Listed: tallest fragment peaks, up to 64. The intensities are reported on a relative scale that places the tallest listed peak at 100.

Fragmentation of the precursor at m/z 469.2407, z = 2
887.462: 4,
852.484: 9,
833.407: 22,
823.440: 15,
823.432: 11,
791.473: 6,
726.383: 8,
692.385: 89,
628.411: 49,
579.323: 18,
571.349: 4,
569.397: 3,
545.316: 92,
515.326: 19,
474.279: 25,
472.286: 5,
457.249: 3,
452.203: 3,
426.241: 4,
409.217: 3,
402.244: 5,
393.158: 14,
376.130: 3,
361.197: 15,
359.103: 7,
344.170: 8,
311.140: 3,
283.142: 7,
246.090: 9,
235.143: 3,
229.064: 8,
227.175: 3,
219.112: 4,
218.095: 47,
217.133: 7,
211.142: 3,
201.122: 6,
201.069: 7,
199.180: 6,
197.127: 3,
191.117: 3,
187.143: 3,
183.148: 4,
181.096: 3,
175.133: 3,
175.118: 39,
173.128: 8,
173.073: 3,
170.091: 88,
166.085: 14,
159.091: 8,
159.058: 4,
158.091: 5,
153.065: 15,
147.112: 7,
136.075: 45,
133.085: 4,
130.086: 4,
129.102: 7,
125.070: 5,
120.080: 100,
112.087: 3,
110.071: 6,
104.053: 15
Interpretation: NMFAIWR
Posterior probability: 99%
PTMs: none
Formula: C44H64N12O9S
Matched intensity: 52%
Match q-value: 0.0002
Protein: Large ribosomal subunit protein uL16m (MRPL16, Q9NX20)
Residues: 117-123
Taxon: Homo sapiens
Measured neutral mass: 936.467 Da
Order taken from the database: none
Assigned peaks:
ion	m/z
imm. F	120.080
y4	545.316
y5	692.385
a2	218.095
y1	175.118
y3	474.279
y2	361.197
imm. M	104.053
b3	393.158
y6	823.432
b2	246.090
y2-NH3	344.170
b2-NH3	229.064
imm. W	159.091
y1-NH3	158.091
int(FA)	219.112
int(FA-CO)	191.117
b3-NH3	376.130
y3-NH3	457.249
imm. R-NH3	112.087

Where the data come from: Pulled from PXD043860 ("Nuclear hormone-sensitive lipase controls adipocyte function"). The sample was obtained from Homo sapiens. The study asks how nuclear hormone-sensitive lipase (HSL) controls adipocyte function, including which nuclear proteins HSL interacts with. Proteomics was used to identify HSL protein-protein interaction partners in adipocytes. Protease for the digest: trypsin. Measurements were performed with Q Exactive as the instrument. The software merged each recognised isotope cluster into one peak at charge 1.